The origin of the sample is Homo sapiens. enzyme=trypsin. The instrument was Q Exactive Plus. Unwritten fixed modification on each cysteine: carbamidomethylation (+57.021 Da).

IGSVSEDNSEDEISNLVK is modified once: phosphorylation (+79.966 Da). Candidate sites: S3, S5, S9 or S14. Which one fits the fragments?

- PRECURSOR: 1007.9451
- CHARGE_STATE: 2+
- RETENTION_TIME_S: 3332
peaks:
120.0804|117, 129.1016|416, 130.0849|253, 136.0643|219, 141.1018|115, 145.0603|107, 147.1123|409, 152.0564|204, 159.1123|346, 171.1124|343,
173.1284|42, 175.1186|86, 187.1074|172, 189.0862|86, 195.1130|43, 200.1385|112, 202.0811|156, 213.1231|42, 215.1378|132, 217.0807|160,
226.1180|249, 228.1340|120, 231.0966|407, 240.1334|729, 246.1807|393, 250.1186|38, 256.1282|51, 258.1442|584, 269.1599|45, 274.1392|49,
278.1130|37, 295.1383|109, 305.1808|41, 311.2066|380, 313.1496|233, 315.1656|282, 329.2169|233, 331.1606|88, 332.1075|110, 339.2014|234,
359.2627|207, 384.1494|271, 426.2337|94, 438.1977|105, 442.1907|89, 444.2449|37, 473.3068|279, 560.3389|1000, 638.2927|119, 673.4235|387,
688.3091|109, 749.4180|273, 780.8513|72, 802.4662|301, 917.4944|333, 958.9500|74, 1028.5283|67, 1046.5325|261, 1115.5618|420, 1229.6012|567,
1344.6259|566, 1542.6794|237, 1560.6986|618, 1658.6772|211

The fragment evidence, b5 at 444.2449 and b7 at 688.3091, agrees with S9 but not with S5. Ion(s) y5 at 560.3389, y6 at 673.4235 and y8 at 917.4944: match for S9, no match for S14. Putting the modification on S9 matches b3 at 258.1442, b7 at 688.3091 and y14 at 1658.6772; putting it on S3 does not. It is on S9, making the peptide IGSVSEDNS[Phospho]EDEISNLVK.

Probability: 99%
Annotated peaks: 147.1123 y1 | 246.1807 y2 | 359.2627 y3 | 473.3068 y4 | 560.3389 y5 | 673.4235 y6 | 802.4662 y7 | 917.4944 y8 | 1046.5325 y9 | 1658.6772 y14 | 171.1124 b2 | 258.1442 b3 | 444.2449 b5 | 688.3091 b7 | 129.1016 y1-18 | 130.0849 y1-17 | 1028.5283 y9-18 | 1115.5618 y10-98 | 1229.6012 y11-98 | 1344.6259 y12-98 | 1560.6986 y14-98 | 780.8513 y14-98^2 | 240.1334 b3-18 | 339.2014 b4-18 | 426.2337 b5-18 | 958.9500 precursor-98^2 | 145.0603 internal GS | 159.1123 internal SV-28 | 187.1074 internal SV | 189.0862 internal SE-28 | 200.1385 internal NL-28 | 202.0811 internal SN | 217.0807 internal SE | 228.1340 internal NL | 256.1282 internal SVS-18 | 274.1392 internal SVS | 315.1656 internal ISN | 331.1606 internal GSVS | 332.1075 internal SED